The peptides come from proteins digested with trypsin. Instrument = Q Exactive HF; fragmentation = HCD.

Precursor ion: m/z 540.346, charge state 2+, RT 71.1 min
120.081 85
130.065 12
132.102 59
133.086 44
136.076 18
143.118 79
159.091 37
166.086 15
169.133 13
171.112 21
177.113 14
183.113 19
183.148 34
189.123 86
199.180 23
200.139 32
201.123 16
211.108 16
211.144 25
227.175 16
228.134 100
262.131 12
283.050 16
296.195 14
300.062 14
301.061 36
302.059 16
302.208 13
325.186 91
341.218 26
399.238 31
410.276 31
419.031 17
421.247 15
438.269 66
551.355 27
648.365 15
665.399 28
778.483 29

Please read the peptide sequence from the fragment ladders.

The precursor ion at m/z 540.346 carries charge 2+, so its neutral mass is 1078.677 Da.

From the C-terminus, the y series, with water plus one proton (19.018) as its origin:
y1 132.102: +113.084 = L/I
y2 189.123: +57.021 = G
y3 302.208: +113.085 = L/I
End of the y ladder to MH+: 777.48 = a gap (residues unknown)

b ions, from the N-terminus, starting at a proton (1.007):
b2 228.134: +227.127 = perhaps A + R, or L/I + N, or Q + V (order unknown)
b3 341.218: +113.084 = L/I
b4 438.269: +97.051 = P
b5 551.355: +113.086 = L/I
b6 665.399: +114.044 = N
b7 778.483: +113.084 = L/I
The last b ion falls 283.19 short of MH+ minus water, which corresponds to a gap (residues unknown)

Partial sequence: {227.127}LPLNLLGL. Read L as L or I.

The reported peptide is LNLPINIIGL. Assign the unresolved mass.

- LN: calculated 227.127, observed 227.127
Its calculated mass is 1078.675 Da, and the precursor gives 1078.677.

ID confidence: very strong
Assigned peaks: 228.134 b2, 325.186 internal NLP, 189.123 y2, 438.269 b4, 132.102 y1, 183.148 internal LP-CO, 200.139 a2, 410.276 a4, 778.483 b7, 665.399 b6, 551.355 b5, 341.218 b3, 211.144 internal LP, 199.180 internal II-CO, 171.112 y2-H2O, 211.108 b2-NH3, 227.175 internal II, 421.247 b4-NH3, 302.208 y3